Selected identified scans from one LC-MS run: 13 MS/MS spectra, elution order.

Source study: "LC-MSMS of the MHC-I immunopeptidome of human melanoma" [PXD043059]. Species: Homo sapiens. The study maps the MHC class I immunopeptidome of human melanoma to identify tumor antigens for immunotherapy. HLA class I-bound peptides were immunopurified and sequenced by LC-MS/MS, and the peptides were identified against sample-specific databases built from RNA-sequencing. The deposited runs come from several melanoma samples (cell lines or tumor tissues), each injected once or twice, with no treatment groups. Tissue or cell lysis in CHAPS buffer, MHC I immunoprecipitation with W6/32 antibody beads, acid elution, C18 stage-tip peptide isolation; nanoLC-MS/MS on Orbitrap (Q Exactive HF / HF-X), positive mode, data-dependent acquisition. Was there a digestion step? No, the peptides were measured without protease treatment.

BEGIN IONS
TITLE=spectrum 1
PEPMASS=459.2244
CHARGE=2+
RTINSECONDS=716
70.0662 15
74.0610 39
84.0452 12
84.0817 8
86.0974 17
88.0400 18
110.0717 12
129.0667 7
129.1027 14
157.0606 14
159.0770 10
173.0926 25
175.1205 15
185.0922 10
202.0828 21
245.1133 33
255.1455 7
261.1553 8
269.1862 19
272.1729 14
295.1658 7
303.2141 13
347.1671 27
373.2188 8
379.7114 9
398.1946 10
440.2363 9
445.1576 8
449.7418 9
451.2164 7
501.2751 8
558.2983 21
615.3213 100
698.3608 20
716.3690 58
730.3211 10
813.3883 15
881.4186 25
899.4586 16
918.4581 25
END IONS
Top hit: NSTGGQTPR
ID confidence: confident
Bond coverage: 7 of 8
Neutral mass: 916.434 Da
What each peak is: 175.1205 (y1 +R) | 272.1729 (y2 +P) | 373.2188 (y3 +T) | 501.2751 (y4 +Q) | 558.2983 (y5 +G) | 615.3213 (y6 +G) | 716.3690 (y7 +T) | 202.0828 (b2 +NS) | 255.1455 (y2-NH3) | 698.3608 (y7-H2O) | 70.0662 (immonium P) | 74.0610 (immonium T) | 84.0452 (immonium Q-NH3)

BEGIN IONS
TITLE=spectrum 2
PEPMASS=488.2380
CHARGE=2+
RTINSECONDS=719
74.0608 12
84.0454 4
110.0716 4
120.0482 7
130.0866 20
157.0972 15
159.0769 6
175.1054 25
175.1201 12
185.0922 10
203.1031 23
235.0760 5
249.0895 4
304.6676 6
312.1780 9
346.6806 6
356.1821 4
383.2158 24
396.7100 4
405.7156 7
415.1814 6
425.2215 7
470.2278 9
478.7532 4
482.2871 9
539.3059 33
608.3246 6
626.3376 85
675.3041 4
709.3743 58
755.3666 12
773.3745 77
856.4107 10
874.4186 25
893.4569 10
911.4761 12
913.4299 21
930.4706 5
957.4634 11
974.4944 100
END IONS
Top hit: TTM(ox)SGVAHR
ID confidence: confident
Bond coverage: 8 of 8
Neutral mass: 974.461 Da
What each peak is: 175.1201 (y1 +R) | 312.1780 (y2 +H) | 383.2158 (y3 +A) | 482.2871 (y4 +V) | 539.3059 (y5 +G) | 626.3376 (y6 +S) | 773.3745 (y7 +M(ox)) | 874.4186 (y8 +T) | 203.1031 (b2 +TT) | 608.3246 (y6-H2O) | 304.6676 (y6-H2O^2) | 709.3743 (y7-CH4SO) | 755.3666 (y7-H2O) | 856.4107 (y8-H2O) | 185.0922 (b2-H2O) | 74.0608 (a1) | 175.1054 (a2) | 157.0972 (GV internal) | 235.0760 (M(ox)S internal) | 249.0895 (TM(ox) internal) | 110.0716 (immonium H)

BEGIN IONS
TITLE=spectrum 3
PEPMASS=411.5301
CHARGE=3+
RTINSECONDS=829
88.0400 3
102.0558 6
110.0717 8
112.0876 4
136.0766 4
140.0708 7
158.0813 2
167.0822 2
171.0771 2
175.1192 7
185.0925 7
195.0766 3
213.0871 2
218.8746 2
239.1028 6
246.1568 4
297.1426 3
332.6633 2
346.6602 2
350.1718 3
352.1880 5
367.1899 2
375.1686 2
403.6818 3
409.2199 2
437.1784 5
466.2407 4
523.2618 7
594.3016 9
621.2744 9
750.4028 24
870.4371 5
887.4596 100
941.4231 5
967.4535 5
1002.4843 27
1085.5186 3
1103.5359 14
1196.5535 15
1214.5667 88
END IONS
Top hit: ETDHRAGGYAR
ID confidence: confident
Bond coverage: 10 of 10
Neutral mass: 1231.568 Da
What each peak is: 175.1192 (y1 +R) | 246.1568 (y2 +A) | 409.2199 (y3 +Y) | 466.2407 (y4 +G) | 523.2618 (y5 +G) | 594.3016 (y6 +A) | 750.4028 (y7 +R) | 887.4596 (y8 +H) | 1002.4843 (y9 +D) | 1103.5359 (y10 +T) | 367.1899 (y7-NH3^2) | 870.4371 (y8-NH3) | 1085.5186 (y10-H2O) | 213.0871 (b2-H2O) | 621.2744 (b5-H2O) | 346.6602 (b6-H2O^2) | 375.1686 (b7-H2O^2) | 403.6818 (b8-H2O^2) | 102.0558 (a1) | 88.0400 (immonium D) | 110.0717 (immonium H) | 112.0876 (immonium R-NH3) | 136.0766 (immonium Y)

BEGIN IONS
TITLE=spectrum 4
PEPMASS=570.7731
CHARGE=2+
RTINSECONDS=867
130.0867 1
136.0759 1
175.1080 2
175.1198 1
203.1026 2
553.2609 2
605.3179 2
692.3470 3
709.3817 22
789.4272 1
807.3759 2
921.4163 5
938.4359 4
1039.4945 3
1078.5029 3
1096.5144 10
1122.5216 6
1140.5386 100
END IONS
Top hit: TTNDSGYRAR
ID confidence: fairly confident
Bond coverage: 4 of 9
Neutral mass: 1139.532 Da
What each peak is: 175.1198 (y1 +R) | 709.3817 (y6) | 938.4359 (y8 +ND) | 1039.4945 (y9 +T) | 203.1026 (b2 +TT) | 605.3179 (y5-NH3) | 692.3470 (y6-NH3) | 807.3759 (y7-NH3) | 921.4163 (y8-NH3) | 175.1080 (a2) | 1140.5386 (p) | 136.0759 (immonium Y)

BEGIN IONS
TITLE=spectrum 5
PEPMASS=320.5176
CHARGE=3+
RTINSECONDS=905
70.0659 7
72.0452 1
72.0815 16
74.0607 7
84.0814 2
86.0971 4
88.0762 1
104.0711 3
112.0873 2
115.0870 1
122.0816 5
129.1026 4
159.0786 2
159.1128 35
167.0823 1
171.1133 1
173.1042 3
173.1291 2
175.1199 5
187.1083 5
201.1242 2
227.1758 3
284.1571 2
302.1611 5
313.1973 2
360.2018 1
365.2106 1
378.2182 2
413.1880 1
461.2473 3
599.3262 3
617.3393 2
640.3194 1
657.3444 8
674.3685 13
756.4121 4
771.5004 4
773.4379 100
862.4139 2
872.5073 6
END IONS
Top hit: SVVGRTGQR
ID confidence: confident
Bond coverage: 6 of 8
Neutral mass: 958.531 Da
What each peak is: 175.1199 (y1 +R) | 360.2018 (y3 +GQ) | 461.2473 (y4 +T) | 674.3685 (y6 +GR) | 773.4379 (y7 +V) | 872.5073 (y8 +V) | 187.1083 (b2 +SV) | 657.3444 (y6-NH3) | 756.4121 (y7-NH3) | 378.2182 (y7-H2O^2) | 159.1128 (a2) | 313.1973 (VGR internal) | 72.0815 (immonium V) | 74.0607 (immonium T) | 112.0873 (immonium R-NH3)

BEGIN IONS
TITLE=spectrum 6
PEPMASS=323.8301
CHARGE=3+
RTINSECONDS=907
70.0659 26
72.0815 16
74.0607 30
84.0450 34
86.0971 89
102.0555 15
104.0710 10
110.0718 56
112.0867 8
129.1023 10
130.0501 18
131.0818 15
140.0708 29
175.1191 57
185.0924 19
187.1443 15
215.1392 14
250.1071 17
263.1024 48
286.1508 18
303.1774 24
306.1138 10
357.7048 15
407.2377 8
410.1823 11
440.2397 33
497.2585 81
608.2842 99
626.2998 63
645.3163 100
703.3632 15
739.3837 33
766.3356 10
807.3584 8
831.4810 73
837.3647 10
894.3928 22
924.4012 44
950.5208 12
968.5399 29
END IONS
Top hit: ETLEGHQR
ID confidence: confident
Bond coverage: 6 of 7
Neutral mass: 968.468 Da
What each peak is: 175.1191 (y1 +R) | 303.1774 (y2 +Q) | 440.2397 (y3 +H) | 497.2585 (y4 +G) | 626.2998 (y5 +E) | 739.3837 (y6 +L) | 286.1508 (y2-NH3) | 608.2842 (y5-H2O) | 102.0555 (a1) | 187.1443 (TL-CO internal) | 215.1392 (TL internal) | 74.0607 (immonium T) | 84.0450 (immonium E-H2O) | 86.0971 (immonium L/I) | 110.0718 (immonium H) | 112.0867 (immonium R-NH3)

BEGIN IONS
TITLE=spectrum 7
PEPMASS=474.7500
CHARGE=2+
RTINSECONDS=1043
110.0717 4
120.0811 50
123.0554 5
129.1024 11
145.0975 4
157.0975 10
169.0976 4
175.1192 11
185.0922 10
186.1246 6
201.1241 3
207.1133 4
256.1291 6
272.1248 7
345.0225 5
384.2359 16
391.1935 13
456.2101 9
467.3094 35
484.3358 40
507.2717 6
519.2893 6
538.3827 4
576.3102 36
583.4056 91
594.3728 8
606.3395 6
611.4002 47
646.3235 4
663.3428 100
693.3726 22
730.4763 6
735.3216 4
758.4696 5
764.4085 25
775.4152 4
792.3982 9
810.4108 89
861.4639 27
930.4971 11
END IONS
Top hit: SPASVCRTK
ID confidence: fairly confident
Bond coverage: 5 of 8
Neutral mass: 947.485 Da
What each peak is: 507.2717 (y4) | 606.3395 (y5 +V) | 693.3726 (y6 +S) | 764.4085 (y7 +A) | 861.4639 (y8 +P) | 185.0922 (b2 +SP) | 256.1291 (b3 +A) | 129.1024 (y1-H2O) | 157.0975 (a2)

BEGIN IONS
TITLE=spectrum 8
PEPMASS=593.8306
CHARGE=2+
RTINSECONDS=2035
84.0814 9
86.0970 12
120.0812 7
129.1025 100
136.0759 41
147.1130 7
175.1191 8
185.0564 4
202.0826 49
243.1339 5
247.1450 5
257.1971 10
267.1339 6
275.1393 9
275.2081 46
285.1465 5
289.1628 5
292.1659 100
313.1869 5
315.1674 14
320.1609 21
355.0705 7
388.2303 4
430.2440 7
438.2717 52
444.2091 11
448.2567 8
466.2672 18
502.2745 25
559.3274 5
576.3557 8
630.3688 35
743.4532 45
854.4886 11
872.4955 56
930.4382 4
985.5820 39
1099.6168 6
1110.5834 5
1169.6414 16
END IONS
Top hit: SNIELKNVNR
ID confidence: confident
Bond coverage: 9 of 9
Neutral mass: 1185.647 Da
What each peak is: 175.1191 (y1 +R) | 289.1628 (y2 +N) | 388.2303 (y3 +V) | 502.2745 (y4 +N) | 630.3688 (y5 +K) | 743.4532 (y6 +L) | 872.4955 (y7 +E) | 985.5820 (y8 +I) | 1099.6168 (y9 +N) | 202.0826 (b2 +SN) | 315.1674 (b3 +I) | 444.2091 (b4 +E) | 854.4886 (y7-H2O) | 185.0564 (b2-NH3) | 84.0814 (immonium K-NH3) | 86.0970 (immonium L/I)

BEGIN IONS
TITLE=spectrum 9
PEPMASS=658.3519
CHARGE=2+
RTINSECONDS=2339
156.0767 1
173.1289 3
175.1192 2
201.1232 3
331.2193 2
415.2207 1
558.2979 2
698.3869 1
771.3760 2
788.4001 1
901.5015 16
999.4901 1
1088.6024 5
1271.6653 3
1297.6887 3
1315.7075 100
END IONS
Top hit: TVVDIGSSPERR
ID confidence: fairly confident
Bond coverage: 5 of 11
Neutral mass: 1314.689 Da
What each peak is: 175.1192 (y1 +R) | 331.2193 (y2 +R) | 788.4001 (y7) | 901.5015 (y8 +I) | 558.2979 (y10^2 +VD) | 201.1232 (b2 +TV) | 415.2207 (b4 +VD) | 771.3760 (y7-NH3) | 999.4901 (y9-NH3) | 173.1289 (a2) | 1315.7075 (p)

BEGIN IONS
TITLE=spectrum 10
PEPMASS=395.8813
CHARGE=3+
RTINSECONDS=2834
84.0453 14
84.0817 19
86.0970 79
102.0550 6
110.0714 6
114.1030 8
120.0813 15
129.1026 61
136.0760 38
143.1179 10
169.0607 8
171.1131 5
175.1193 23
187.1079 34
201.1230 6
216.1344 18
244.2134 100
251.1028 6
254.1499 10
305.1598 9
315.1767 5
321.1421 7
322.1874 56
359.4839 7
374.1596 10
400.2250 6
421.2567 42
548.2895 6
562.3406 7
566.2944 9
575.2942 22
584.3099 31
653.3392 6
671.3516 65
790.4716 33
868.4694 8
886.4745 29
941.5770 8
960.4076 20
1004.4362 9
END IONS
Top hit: EGISKSYVFR
ID confidence: confident
Bond coverage: 6 of 9
Neutral mass: 1184.622 Da
What each peak is: 175.1193 (y1 +R) | 322.1874 (y2 +F) | 421.2567 (y3 +V) | 671.3516 (y5 +SY) | 400.2250 (y6^2 +K) | 886.4745 (y7 +S) | 305.1598 (y2-NH3) | 653.3392 (y5-H2O) | 868.4694 (y7-H2O) | 169.0607 (b2-H2O) | 102.0550 (a1) | 143.1179 (GI-CO internal) | 171.1131 (GI internal) | 201.1230 (IS internal) | 216.1344 (SK internal) | 251.1028 (SY internal) | 84.0453 (immonium E-H2O) | 84.0817 (immonium K-NH3) | 86.0970 (immonium L/I) | 120.0813 (immonium F) | 136.0760 (immonium Y)

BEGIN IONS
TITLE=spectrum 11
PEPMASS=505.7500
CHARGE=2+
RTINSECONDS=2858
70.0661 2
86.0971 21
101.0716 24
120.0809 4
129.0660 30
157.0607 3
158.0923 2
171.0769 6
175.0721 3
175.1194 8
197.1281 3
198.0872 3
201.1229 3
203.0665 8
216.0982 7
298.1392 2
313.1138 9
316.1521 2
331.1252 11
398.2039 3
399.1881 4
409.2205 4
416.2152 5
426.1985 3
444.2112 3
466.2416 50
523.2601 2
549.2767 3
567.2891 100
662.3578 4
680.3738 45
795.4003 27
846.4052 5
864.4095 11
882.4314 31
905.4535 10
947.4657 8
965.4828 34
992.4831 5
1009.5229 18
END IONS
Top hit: GASDLTGSFR
ID confidence: confident
Bond coverage: 7 of 9
Neutral mass: 1009.485 Da
What each peak is: 175.1194 (y1 +R) | 409.2205 (y3 +SF) | 466.2416 (y4 +G) | 567.2891 (y5 +T) | 680.3738 (y6 +L) | 795.4003 (y7 +D) | 398.2039 (y7^2) | 882.4314 (y8 +S) | 129.0660 (b2 +GA) | 216.0982 (b3 +S) | 331.1252 (b4 +D) | 444.2112 (b5 +L) | 158.0923 (y1-NH3) | 549.2767 (y5-H2O) | 662.3578 (y6-H2O) | 198.0872 (b3-H2O) | 313.1138 (b4-H2O) | 426.1985 (b5-H2O) | 101.0716 (a2) | 416.2152 (a5) | 175.0721 (SD-CO internal) | 203.0665 (SD internal) | 298.1392 (SDL-H2O internal) | 316.1521 (SDL internal) | 86.0971 (immonium L/I) | 120.0809 (immonium F)

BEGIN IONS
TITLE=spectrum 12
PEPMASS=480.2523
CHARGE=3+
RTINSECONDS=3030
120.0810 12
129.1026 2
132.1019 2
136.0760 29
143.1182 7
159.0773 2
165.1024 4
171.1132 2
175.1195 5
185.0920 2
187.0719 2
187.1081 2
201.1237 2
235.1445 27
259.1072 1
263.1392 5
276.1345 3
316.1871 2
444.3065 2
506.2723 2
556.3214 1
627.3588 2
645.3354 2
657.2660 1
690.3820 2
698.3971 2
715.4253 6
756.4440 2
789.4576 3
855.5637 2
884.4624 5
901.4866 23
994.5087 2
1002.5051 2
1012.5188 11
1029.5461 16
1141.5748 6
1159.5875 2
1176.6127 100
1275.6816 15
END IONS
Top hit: YVFQGEAAEIRR
ID confidence: confident
Bond coverage: 7 of 11
Neutral mass: 1437.735 Da
What each peak is: 175.1195 (y1 +R) | 444.3065 (y3 +IR) | 715.4253 (y6 +AAE) | 901.4866 (y8 +GE) | 1029.5461 (y9 +Q) | 1176.6127 (y10 +F) | 1275.6816 (y11 +V) | 263.1392 (b2 +YV) | 556.3214 (y4-NH3) | 627.3588 (y5-NH3) | 698.3971 (y6-NH3) | 884.4624 (y8-NH3) | 1012.5188 (y9-NH3) | 506.2723 (y9-H2O^2) | 1159.5875 (y10-NH3) | 235.1445 (a2) | 159.0773 (GE-CO internal) | 187.0719 (GE internal) | 276.1345 (FQ internal) | 120.0810 (immonium F) | 136.0760 (immonium Y)

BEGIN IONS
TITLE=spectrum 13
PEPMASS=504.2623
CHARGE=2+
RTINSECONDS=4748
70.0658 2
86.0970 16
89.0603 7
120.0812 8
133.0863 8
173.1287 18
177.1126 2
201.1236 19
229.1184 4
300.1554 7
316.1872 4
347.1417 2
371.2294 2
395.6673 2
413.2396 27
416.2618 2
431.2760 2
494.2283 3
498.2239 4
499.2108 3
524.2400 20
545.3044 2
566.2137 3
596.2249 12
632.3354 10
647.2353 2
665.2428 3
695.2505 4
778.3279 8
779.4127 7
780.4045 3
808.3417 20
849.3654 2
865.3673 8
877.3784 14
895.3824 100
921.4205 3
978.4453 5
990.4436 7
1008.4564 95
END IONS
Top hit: DLFSEALGR
ID confidence: fairly confident
Bond coverage: 4 of 8
Neutral mass: 1006.510 Da
What each peak is: 416.2618 (y4) | 545.3044 (y5 +E) | 632.3354 (y6 +S) | 229.1184 (b2 +DL) | 201.1236 (a2) | 86.0970 (immonium L/I) | 120.0812 (immonium F)